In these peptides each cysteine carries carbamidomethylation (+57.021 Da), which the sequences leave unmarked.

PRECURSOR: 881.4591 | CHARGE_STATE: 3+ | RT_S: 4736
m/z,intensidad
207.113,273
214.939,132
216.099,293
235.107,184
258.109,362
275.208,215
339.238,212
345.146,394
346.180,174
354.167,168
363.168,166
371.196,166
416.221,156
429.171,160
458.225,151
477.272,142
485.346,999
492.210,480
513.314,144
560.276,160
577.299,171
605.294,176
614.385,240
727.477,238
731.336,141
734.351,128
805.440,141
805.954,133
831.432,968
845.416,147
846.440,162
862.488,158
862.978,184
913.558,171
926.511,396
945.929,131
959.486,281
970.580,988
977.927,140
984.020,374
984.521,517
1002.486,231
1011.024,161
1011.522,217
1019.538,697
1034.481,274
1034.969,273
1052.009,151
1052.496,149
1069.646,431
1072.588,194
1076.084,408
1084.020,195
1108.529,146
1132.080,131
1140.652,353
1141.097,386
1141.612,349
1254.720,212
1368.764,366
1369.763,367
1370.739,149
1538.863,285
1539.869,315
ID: FSQELADGANAGLNNAVGWLEPIKK
Estimated probability: 99%
Theoretical neutral mass: 2641.3500 Da
Precursor mass error: +2.1 ppm
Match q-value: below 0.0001
Taxon: Ectocarpus siliculosus
Observed mass: 2641.355 Da
Order taken from the database: F1-S2, G8-A9, N10-A11, G12-L13, N15-A16, P22-I23
Identified fragments:
a2+ 207.113
internal SQ 216.099
b2+ 235.107
internal QE 258.109
y2+ 275.208
internal PIK 339.238
b3+ 363.168
internal QEL 371.196
internal SQEL 458.225
y8-NH3++ 477.272
y4+ 485.346
b4+ 492.210
a5+ 577.299
b5+ 605.294
y5+ 614.385
y6+ 727.477
y16++ 862.488
y7+ 913.558
y18++ 926.511
y8+ 970.580
y19++ 984.020
y19++ iso1 984.521
y20-NH3++ 1011.024
y20-NH3++ iso1 1011.522
y20++ 1019.538
y9+ 1069.646
y21++ 1076.084
y22-NH3++ 1132.080
y11+ 1254.720
y12+ 1368.764
y12+ iso1 1369.763
y14+ 1538.863
y14+ iso1 1539.869

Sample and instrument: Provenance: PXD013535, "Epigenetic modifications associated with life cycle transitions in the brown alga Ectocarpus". Sample origin: Ectocarpus siliculosus. Digested with trypsin. MS instrument: Q Exactive HF-X | fragmentation: HCD.